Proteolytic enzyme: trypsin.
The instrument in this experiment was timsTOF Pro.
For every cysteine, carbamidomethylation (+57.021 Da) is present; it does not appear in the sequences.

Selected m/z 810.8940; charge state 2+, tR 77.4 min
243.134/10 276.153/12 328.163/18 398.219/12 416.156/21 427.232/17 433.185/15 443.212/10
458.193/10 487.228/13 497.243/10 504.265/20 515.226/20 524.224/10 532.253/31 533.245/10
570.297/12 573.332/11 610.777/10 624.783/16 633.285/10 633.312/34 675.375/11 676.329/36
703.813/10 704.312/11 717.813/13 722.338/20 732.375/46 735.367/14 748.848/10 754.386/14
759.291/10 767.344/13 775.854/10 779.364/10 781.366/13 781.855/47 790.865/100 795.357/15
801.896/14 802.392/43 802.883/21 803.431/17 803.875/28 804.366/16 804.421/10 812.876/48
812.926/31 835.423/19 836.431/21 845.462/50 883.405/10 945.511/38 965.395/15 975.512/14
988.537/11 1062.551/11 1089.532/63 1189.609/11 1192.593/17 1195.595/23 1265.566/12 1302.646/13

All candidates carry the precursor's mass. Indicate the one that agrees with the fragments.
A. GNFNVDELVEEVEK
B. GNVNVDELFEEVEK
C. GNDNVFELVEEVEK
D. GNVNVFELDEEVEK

A, GNFNVDELVEEVEK. Series b and y, matched ions: 9 for A, 3 for B, 5 for C and 3 for D.

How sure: 99%
Fragment matches: 276.153 = y2; 416.156 = b4-NH3; 433.185 = b4; 504.265 = y4; 515.226 = b5-NH3; 532.253 = b5; 633.312 = y5; 732.375 = y6; 759.291 = b7-NH3; 801.896 = p-H2O(2+); 802.392 = p-NH3(2+); 845.462 = y7; 1089.532 = y9; 1302.646 = y11